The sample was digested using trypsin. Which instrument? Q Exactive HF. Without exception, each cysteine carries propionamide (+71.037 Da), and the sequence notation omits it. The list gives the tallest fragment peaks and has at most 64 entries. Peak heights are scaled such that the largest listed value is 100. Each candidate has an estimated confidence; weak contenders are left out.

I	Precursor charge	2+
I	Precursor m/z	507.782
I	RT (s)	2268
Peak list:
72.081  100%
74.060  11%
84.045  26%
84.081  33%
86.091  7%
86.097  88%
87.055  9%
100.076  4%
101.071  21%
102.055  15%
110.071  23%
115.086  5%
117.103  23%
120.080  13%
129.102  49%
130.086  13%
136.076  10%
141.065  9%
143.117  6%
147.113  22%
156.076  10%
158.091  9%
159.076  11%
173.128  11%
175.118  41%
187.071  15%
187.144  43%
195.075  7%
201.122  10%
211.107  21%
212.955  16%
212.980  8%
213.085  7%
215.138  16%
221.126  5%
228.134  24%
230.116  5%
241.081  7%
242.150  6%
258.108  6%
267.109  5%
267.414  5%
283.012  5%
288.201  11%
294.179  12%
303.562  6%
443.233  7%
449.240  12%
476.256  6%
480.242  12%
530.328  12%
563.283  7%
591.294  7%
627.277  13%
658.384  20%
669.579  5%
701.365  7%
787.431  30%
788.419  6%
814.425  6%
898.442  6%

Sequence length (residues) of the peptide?
It has 8 residues.

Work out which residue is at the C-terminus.
Residue: arginine (R).

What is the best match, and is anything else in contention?
VQEQELLR
Conf.: 99%

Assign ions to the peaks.
72.081 (immonium V) | 84.045 (immonium E-H2O) | 86.097 (immonium L/I) | 101.071 (immonium Q) | 102.055 (immonium E) | 158.091 (y1-NH3+) | 175.118 (y1+) | 211.107 (b2-NH3+) | 228.134 (b2+) | 288.201 (y2+) | 449.240 (y7-H2O++) | 530.328 (y4+) | 658.384 (y5+) | 787.431 (y6+)

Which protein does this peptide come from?
Desmoplakin (DSP, E1BKT9), residues 1540 to 1547.

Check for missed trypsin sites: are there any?
None were missed.

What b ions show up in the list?
b2.